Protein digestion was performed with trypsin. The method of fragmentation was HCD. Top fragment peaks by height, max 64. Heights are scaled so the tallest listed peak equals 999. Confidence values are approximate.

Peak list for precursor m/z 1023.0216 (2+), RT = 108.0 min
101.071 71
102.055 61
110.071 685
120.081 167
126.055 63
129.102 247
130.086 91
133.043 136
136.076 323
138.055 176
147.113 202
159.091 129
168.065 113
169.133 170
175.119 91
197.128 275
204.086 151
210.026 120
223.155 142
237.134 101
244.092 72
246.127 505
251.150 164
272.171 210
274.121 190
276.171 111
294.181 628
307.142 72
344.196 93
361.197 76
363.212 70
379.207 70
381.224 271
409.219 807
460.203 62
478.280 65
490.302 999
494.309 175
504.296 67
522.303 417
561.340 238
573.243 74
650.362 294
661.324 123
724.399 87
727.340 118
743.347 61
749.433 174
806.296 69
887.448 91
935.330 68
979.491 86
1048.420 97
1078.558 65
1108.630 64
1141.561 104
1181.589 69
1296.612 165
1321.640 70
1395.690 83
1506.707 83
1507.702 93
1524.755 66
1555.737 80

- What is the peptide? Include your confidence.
  ATVHIQVN[+0.9840]DVNEYAPVFK [99%]

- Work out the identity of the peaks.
  * 147.113 = y1
* 294.181 = y2
* 490.302 = y4
* 561.340 = y5
* 724.399 = y6
* 1181.589 = y10
* 1296.612 = y11
* 1395.690 = y12
* 887.448 = y15(2+)
* 409.219 = b4
* 522.303 = b5
* 650.362 = b6
* 749.433 = b7
* 979.491 = b9
* 1078.558 = b10
* 1321.640 = b12
* 661.324 = b12(2+)
* 1555.737 = b14
* 129.102 = y1-H2O
* 130.086 = y1-NH3
* 276.171 = y2-H2O
* 1506.707 = y13-NH3
* 504.296 = b5-H2O
* 381.224 = a4
* 494.309 = a5
* 169.133 = internal-PV-CO
* 197.128 = internal-PV
* 223.155 = internal-HI-CO
* 237.134 = internal-VH
* 244.092 = internal-NE
* 251.150 = internal-HI
* 344.196 = internal-PVF
* 379.207 = internal-HIQ
* 478.280 = internal-VHIQ
* 101.071 = immonium Q
* 102.055 = immonium E
* 110.071 = immonium H
* 120.081 = immonium F
* 136.076 = immonium Y
* 1507.702 = y13-NH3 iso1

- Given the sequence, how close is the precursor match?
  The calculated m/z comes out at 1023.0206, for an error of +1.0 ppm.

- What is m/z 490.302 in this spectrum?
  The ion at m/z 490.302 is y4, corresponding to the last 4 residues (PVFK), charge 1+.